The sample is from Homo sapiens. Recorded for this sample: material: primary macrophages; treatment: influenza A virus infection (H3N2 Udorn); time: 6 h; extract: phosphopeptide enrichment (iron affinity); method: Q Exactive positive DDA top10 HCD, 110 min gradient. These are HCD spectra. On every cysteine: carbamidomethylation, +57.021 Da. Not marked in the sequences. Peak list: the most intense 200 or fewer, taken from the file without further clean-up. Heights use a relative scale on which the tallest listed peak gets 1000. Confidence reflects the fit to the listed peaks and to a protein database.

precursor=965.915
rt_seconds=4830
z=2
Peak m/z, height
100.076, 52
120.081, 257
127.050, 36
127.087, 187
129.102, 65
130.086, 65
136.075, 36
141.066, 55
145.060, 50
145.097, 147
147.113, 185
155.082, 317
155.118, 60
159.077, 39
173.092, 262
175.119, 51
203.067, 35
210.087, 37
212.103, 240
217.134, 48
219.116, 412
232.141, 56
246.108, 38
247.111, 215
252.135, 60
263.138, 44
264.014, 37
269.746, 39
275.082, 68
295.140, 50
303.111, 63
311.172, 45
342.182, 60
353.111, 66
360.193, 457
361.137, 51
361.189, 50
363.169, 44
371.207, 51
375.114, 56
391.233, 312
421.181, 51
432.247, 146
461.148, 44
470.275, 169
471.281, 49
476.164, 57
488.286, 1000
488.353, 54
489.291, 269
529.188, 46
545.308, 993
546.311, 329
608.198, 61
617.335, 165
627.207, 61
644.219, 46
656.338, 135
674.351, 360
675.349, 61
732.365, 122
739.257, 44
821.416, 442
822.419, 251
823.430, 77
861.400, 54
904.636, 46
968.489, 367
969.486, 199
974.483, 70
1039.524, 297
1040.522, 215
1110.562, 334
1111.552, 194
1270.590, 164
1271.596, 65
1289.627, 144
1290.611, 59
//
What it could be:
1. ATGSDDNCAAFFEGPPFK - very strong
PTMs: only the fixed ones
Calculated monoisotopic mass: 1929.8203 Da
Intensity explained: 71%
Bonds covered: 11 of 17
Species: Homo sapiens
Fragment annotation: 120.081 F immonium, 127.050 int(GS-H2O), 129.102 y1-H2O, 130.086 y1-NH3, 141.066 int(TG-H2O), 145.060 int(GS), 145.097 a2, 147.113 y1, 155.082 b2-H2O, 159.077 int(TG), 173.092 b2, 203.067 int(SD), 212.103 b3-H2O, 246.108 int(TGS), 252.135 int(GPP), 275.082 int(NC), 303.111 int(CAA), 342.182 int(PPF), 361.137 int(TGSD), 375.114 int(GSDD), 391.233 y3, 461.148 int(DNCA), 470.275 y4-H2O, 471.281 y4-H2O+i, 488.286 y4, 489.291 y4+i, 529.188 b6-H2O, 545.308 y5, 546.311 y5+i, 644.219 b7-NH3, 656.338 y6-H2O, 674.351 y6, 675.349 y6+i, 821.416 y7, 822.419 y7+i, 823.430 y7+2i, 968.489 y8, 969.486 y8+i, 1039.524 y9, 1040.522 y9+i, 1110.562 y10, 1270.590 y11, 1271.596 y11+i